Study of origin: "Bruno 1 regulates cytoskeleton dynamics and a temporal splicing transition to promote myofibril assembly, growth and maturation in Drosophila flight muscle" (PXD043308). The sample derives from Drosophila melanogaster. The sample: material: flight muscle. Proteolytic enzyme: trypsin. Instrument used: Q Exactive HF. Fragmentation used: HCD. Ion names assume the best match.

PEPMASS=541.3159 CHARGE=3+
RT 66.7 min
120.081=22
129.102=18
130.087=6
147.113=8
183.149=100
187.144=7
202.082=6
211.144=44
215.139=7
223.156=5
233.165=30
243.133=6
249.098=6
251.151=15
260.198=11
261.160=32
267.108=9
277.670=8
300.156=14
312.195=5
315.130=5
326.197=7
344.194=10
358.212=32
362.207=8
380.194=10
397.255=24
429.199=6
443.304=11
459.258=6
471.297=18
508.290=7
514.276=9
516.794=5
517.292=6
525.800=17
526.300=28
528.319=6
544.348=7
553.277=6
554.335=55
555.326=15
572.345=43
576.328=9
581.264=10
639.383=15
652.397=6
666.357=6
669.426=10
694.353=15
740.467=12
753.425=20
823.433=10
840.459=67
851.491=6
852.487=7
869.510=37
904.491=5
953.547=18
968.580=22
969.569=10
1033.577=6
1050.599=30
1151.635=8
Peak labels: 147.113 y1 +K, 260.198 y2 +L, 397.255 y3 +H, 526.300 y4 +E, 639.383 y5 +L, 753.425 y6 +N, 840.459 y7 +S, 953.547 y8 +L, 1050.599 y9 +P, 525.800 y9++, 1151.635 y10 +T, 576.328 y10++, 211.144 b2 +PI, 358.212 b3 +F, 471.297 b4 +L, 572.345 b5 +T, 869.510 b8 +PLS, 129.102 y1-H2O, 130.087 y1-NH3, 508.290 y4-H2O, 823.433 y7-NH3, 1033.577 y9-NH3, 516.794 y9-H2O++, 517.292 y9-NH3++, 554.335 b5-H2O, 183.149 a2, 443.304 a4, 544.348 a5, 187.144 int LT-CO, 202.082 int SN, 215.139 int LT, 223.156 int HL-CO, 233.165 int IF-CO, 243.133 int LE, 249.098 int EH-H2O, 251.151 int HL, 261.160 int IF, 267.108 int EH, 312.195 int LTP, 344.194 int FLT-H2O, 362.207 int FLT, 380.194 int LEH, 459.258 int FLTP, 120.081 Imm-F
Sequence: PIFLTPLSNLEHLK (prob. 99%)
Modifications: none; Calculated monoisotopic mass: 1620.9239 Da; Share of listed intensity explained: 82%; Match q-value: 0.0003